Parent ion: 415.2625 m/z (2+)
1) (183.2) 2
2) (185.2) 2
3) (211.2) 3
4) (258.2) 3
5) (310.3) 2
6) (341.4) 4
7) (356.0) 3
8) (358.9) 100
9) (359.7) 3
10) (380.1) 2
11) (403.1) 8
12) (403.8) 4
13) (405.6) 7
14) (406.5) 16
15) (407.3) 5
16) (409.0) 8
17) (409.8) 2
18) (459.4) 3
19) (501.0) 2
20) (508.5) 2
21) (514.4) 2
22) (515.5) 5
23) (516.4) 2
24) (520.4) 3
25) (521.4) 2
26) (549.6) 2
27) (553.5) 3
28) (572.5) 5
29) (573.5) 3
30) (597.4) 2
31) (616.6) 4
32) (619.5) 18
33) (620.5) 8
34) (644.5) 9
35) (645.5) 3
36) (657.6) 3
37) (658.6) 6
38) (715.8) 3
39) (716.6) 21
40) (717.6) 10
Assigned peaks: y3 = 407.3; y5 = 619.5; y6 = 716.6; y6^2 = 358.9; b2 = 211.2; precursor-H2O^2 = 406.5; y5 13C = 620.5; y6 13C = 717.6
Best hit: IPVIPYK
Estimated confidence: 95%
Mods: none; Molecular formula: C42H68N8O9; Cleavages seen: 3 of 6; Measured neutral mass: 828.510 Da; Stretches of unproven order: V3-I4, P5-K7

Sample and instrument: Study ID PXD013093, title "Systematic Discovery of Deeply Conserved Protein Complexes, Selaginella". The biological material was derived from Selaginella moellendorffii. Conditions of this sample: run type: fraction series; material: green tissue; extract: native protein extract, size exclusion chromatography; fraction: SEC fraction 26. Digestion protease: trypsin. The peptides were measured on Orbitrap Fusion Lumos. MS2 resolution: low (0.5 m/z tolerance).